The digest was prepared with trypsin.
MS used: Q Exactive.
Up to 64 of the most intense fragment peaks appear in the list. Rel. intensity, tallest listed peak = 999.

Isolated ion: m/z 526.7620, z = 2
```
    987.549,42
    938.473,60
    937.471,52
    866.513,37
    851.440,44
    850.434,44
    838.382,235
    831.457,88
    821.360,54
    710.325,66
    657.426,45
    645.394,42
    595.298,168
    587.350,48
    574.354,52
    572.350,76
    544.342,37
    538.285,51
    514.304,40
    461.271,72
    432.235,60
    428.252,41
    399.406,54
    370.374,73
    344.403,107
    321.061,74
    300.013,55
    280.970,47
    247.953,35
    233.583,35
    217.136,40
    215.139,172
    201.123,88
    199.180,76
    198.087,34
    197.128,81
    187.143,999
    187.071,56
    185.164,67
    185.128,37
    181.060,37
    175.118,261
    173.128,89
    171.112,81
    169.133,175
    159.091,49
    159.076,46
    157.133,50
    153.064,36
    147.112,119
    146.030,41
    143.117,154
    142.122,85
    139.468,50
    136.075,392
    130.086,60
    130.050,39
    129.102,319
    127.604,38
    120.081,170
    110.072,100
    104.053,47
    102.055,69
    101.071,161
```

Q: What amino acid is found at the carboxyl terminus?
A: Arginine, i.e. R.

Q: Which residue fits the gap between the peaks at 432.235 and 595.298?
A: The match is tyrosine (Y): gap 163.063, residue mass 163.063.

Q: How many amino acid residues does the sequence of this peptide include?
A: Peptide length = 8 residues.

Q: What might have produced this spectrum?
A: {"TLQDYWAR": "99%"}

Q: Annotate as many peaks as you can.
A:
| m/z | ion |
|---|---|
| 175.118 | y1+ +R |
| 432.235 | y3+ +WA |
| 595.298 | y4+ +Y |
| 710.325 | y5+ +D |
| 838.382 | y6+ +Q |
| 215.139 | b2+ +TL |
| 821.360 | y6-NH3+ |
| 197.128 | b2-H2O+ |
| 187.143 | a2+ |
| 101.071 | immonium Q |
| 136.075 | immonium Y |
| 159.091 | immonium W |

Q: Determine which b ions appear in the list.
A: b2.

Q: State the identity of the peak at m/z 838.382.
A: m/z 838.382 represents y6+, namely the last 6 residues (QDYWAR), charge 1+.

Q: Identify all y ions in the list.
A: y1, y3, y4, y5 and y6.

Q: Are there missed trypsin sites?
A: No site was missed.